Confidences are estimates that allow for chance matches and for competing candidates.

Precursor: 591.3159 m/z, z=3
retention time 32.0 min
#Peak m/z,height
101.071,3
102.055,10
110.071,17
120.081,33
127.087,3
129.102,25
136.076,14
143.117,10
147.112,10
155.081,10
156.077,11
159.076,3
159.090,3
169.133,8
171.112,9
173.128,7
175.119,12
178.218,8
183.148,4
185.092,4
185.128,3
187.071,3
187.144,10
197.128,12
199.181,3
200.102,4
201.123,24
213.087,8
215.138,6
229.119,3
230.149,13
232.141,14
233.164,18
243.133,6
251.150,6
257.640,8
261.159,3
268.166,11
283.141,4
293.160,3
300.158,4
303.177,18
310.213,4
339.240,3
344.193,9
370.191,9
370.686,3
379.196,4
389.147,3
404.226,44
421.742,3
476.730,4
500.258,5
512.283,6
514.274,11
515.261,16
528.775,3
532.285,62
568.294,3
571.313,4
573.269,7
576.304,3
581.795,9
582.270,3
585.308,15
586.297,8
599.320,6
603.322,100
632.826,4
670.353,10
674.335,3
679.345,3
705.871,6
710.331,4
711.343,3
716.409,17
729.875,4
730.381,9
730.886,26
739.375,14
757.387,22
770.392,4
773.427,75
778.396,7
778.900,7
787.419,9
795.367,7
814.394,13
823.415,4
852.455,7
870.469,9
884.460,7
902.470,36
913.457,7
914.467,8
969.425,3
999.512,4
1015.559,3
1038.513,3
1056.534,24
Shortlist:
  KNTPASASLEGLAQTAGR	firm
Elemental formula: C73H126N24O27
Calculated mass: 1770.9224 Da
Error: +1.9 ppm
Matched intensity: 63%
Bond coverage: 14 of 17
Explained peaks:
  603.322 y6
  773.427 y8
  532.285 y5
  404.226 y4
  902.470 y9
  1056.534 b11
  201.123 int(SL)
  757.387 b8
  303.177 y3
  716.409 y7
  515.261 y5-NH3
  585.308 b12^2+
  232.141 y2
  739.375 b8-H2O
  175.119 y1
  514.274 y5-H2O
  143.117 int(GL-CO)
  670.353 b7
  102.055 Imm-E
  870.469 b9
  171.112 int(GL)
  344.193 b3
  370.191 b8-H2O^2+
  586.297 y6-NH3
  257.640 y5-H2O^2+
  852.455 b9-H2O
  884.460 y9-H2O
  173.128 int(SL-CO)
  705.871 y15-H2O^2+
  512.283 b5
  215.138 int(LE-CO)
  599.320 b6
  243.133 int(LE)
  500.258 b10^2+
  300.158 b6^2+
  999.512 b10
  379.196 b8^2+
  200.102 int(AQ)
  571.313 a6
  101.071 Imm-Q
  1015.559 y10
  576.304 b12-H2O^2+
  528.775 b11^2+
  187.071 int(EG)
  1038.513 b11-H2O
  159.076 int(AS)
  293.160 y6-H2O^2+
  185.128 int(LA)
  370.686 b8-NH3^2+

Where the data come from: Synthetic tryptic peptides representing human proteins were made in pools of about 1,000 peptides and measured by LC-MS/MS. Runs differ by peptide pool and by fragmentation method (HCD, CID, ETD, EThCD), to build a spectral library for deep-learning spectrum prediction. Recorded for this sample: run type: standard; material: synthetic tryptic peptide pool. Setup: Orbitrap Fusion ETD, HCD. Origin: chemical peptide synthesis.